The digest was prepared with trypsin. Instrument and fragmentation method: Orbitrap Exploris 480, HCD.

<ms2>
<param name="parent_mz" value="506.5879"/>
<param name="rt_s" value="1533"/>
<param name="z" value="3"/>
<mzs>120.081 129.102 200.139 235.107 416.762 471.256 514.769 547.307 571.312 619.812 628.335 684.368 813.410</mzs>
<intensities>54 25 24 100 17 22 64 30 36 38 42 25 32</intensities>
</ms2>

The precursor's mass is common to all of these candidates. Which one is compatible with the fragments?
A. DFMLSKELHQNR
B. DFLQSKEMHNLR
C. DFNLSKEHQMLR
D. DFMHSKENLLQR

C, DFNLSKEHQMLR. The b and y ion matches total 1 for A, 1 for B, 7 for C and 1 for D.

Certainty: 0.99
Explained peaks: [(120.081, "F immonium"), (235.107, "a2"), (471.256, "y7++"), (514.769, "y8++"), (547.307, "y4"), (571.312, "y9++"), (619.812, "y10-NH3++"), (628.335, "y10++"), (684.368, "y5"), (813.410, "y6")]